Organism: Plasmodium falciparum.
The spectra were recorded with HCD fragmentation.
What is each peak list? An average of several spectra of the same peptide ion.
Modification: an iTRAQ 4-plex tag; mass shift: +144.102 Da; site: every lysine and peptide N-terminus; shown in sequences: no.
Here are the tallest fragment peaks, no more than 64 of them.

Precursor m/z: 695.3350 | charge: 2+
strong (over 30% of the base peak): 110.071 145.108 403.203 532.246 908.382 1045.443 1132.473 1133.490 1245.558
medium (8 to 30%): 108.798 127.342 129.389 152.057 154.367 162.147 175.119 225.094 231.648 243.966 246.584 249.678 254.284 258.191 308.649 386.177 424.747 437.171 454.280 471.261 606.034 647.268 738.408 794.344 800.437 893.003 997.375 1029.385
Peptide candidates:
  LSHNFDENNR: 0.99
Formula: C55[13C]3H88N19[15N]O20; Calculated monoisotopic mass: 1388.6555 Da; Share of listed intensity explained: 57%; Bonds covered: 8 of 9; Order not fixed by the main ion series: none
Labelled peaks: 110.071 Imm-H | 145.108 cleaved tag | 175.119 y1 | 225.094 internal-SH | 258.191 b1 | 386.177 y3-NH3 | 403.203 y3 | 532.246 y4 | 647.268 y5 | 794.344 y6 | 908.382 y7 | 1045.443 y8 | 1132.473 y9 | 1133.490 y9 isotope